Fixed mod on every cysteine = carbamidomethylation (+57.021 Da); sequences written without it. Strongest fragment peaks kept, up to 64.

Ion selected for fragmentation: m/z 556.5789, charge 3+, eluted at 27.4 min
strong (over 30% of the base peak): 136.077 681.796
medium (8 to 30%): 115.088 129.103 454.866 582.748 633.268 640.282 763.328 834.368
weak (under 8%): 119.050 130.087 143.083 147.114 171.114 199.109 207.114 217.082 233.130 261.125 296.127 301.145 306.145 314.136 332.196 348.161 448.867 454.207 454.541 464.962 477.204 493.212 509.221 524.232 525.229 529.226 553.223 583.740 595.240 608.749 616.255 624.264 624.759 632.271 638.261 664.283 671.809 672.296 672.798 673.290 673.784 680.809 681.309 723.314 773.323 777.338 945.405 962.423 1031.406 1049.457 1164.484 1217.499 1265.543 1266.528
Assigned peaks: 147.114 = y1, 493.212 = y4, 640.282 = y5, 777.338 = y6, 962.423 = y8, 1049.457 = y9, 525.229 = y9++, 1164.484 = y10, 582.748 = y10++, 1265.543 = y11, 633.268 = y11++, 681.796 = y12++, 454.866 = y12+++, 763.328 = y13++, 509.221 = y13+++, 143.083 = b2, 306.145 = b3, 834.368 = b8, 129.103 = y1-H2O, 130.087 = y1-NH3, 945.405 = y8-NH3, 624.264 = y11-H2O++, 624.759 = y11-NH3++, 672.798 = y12-H2O++, 673.290 = y12-NH3++, 115.088 = a2, 171.114 = internal PT-CO, 199.109 = internal PT, 217.082 = internal TD, 233.130 = internal YP-CO, 261.125 = internal YP, 296.127 = internal PTD-H2O, 314.136 = internal PTD, 477.204 = internal YPTD, 529.226 = internal PTDSQ, 136.077 = Imm-Y
Best candidate: AAYPTDSQGHFCGQ[+0.9840]K 0.99
Modified residues: deamidation on Q14; Molecular formula: C71H102N20O25S; Backbone bonds with an ion: 11 of 14; Source protein: Choline transporter-like protein 5 (SLC44A5, Q8NCS7); Taxon: Homo sapiens; Measured neutral mass: 1666.715 Da; Residues whose order the peaks leave open: C12-Q14

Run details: Species: Homo sapiens. For digestion, trypsin was used. Fragmentation mode: HCD.